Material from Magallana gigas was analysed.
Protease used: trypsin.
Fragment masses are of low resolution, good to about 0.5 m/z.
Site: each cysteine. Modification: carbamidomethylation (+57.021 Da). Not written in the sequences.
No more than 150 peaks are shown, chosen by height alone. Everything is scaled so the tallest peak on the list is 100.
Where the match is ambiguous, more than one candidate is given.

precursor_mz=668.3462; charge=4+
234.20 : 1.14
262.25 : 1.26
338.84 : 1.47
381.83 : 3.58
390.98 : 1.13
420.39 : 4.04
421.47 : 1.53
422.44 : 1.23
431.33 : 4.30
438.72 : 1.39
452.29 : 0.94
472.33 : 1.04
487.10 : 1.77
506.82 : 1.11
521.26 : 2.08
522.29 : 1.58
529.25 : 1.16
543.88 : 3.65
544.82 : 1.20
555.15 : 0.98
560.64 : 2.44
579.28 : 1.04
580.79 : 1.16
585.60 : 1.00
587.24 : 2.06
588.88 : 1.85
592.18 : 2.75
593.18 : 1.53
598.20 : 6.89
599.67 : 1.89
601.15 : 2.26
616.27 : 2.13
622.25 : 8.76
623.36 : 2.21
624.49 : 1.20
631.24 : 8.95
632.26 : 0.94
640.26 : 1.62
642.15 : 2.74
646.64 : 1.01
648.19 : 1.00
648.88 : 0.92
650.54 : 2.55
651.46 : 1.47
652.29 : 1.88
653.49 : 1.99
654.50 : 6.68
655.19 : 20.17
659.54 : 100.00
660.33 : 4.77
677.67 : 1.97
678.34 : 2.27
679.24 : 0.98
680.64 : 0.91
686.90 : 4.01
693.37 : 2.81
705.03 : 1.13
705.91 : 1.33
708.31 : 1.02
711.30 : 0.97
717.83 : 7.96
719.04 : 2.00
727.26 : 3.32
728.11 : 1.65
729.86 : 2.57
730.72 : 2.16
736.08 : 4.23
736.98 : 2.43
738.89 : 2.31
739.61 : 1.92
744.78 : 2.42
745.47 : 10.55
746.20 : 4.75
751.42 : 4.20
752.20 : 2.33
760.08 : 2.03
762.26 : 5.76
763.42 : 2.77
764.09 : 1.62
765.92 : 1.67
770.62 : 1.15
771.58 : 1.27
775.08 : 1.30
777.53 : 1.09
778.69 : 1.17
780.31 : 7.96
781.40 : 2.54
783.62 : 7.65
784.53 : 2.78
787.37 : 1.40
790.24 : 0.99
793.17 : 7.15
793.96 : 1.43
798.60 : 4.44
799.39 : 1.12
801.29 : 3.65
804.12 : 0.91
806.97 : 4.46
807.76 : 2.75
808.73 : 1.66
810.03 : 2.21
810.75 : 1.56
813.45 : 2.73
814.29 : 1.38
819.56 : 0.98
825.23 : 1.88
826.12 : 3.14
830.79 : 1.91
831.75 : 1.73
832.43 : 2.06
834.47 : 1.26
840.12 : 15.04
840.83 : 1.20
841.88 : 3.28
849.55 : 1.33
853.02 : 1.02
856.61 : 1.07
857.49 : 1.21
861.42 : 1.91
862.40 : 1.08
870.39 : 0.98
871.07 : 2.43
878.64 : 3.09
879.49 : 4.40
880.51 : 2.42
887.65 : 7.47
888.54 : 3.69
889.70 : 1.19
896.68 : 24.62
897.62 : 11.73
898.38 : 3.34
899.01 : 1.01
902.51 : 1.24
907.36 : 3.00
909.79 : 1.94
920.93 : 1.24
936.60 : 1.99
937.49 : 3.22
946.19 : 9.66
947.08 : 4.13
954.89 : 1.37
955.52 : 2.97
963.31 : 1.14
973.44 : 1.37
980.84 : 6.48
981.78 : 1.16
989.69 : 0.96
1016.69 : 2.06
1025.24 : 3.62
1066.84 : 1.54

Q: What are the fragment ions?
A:
y5+: 521.26
y6+ +T: 622.25
y7+ +A: 693.37
y8+ +S: 780.31
y9+ +V: 879.49
b6+: 745.47
b14++: 840.12
b15++ +I: 896.68
b16++ +V: 946.19
b16+++: 631.24
y6+ M+1: 623.36
y8+ M+1: 781.40
y9+ M+1: 880.51

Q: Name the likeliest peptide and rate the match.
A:
- EICKDVLDILDNHLIVSATTGESK: 99%

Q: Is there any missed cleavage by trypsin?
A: Missed after K4; count 1.

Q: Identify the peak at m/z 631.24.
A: mz=631.24; ion=b16+++; description=the first 16 residues (EICKDVLDILDNHLIV), charge 3+